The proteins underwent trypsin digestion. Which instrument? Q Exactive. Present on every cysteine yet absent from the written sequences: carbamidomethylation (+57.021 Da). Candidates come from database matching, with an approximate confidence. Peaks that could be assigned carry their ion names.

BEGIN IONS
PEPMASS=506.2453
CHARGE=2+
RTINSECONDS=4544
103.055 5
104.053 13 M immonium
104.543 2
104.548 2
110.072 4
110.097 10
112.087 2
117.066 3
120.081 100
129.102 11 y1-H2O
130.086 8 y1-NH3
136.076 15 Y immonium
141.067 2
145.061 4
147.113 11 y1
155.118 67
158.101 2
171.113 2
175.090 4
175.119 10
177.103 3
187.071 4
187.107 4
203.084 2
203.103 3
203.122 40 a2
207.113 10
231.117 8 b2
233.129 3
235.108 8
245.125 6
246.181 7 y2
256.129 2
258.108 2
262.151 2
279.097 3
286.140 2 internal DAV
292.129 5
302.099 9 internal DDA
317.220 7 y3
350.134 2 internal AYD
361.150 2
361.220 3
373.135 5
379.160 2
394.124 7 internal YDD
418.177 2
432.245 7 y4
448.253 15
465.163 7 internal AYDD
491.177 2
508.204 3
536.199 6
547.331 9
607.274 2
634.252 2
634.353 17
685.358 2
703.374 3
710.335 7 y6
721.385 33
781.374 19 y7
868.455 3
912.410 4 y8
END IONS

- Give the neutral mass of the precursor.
  It comes to 1010.476 Da, via (m/z − 1.00728) × 2.

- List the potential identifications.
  {"VMAYDDAVK": "secure, 99%"}

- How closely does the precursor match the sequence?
  The calculated value is m/z 506.2444, and the resulting error is +1.7 ppm.

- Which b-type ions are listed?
  b2.

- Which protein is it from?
  Alanine--tRNA ligase (alaS, Q7WHL6), residues 628 to 636.